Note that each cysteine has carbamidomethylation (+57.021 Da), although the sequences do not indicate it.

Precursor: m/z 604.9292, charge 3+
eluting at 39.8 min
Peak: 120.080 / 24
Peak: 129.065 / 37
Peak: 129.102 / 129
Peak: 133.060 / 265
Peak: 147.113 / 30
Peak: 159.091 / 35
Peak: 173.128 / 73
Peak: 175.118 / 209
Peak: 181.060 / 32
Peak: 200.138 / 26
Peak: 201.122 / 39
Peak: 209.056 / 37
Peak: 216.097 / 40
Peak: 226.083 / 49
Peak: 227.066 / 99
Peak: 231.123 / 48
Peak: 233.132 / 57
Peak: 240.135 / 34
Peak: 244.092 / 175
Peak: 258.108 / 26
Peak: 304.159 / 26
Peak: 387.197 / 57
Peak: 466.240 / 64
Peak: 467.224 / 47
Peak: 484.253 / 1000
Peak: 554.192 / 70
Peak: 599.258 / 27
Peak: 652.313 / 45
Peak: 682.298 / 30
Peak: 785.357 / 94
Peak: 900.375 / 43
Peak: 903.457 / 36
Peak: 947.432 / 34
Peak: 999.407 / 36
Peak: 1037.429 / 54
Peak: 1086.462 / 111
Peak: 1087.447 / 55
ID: DQSSTEKHDWDPPDR
Match confidence: 99%
Monoisotopic mass: 1811.7711 Da
Mass error: -2.9 ppm
Intensity explained: 61%
Backbone bonds with an ion: 7 of 14
From protein: Sorbin and SH3 domain-containing protein 2 (Sorbs2, O35413)
Protein positions: 279-293
Protein's organism: Rattus norvegicus
Stretches of unproven order: D1-Q2, S3-K7, W10-D11, P13-D14
Fragment assignments: 159.091 (immonium W), 175.118 (y1), 216.097 (a2), 226.083 (b2-18), 227.066 (b2-17), 244.092 (b2), 387.197 (y3), 466.240 (y4-18), 467.224 (y4-17), 484.253 (y4), 599.258 (precursor-17^3), 785.357 (y6), 900.375 (y7), 1037.429 (y8)

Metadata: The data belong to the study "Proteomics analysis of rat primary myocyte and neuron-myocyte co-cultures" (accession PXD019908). Organism(s): Rattus norvegicus. Cleavage enzyme: trypsin. The instrument was Q Exactive.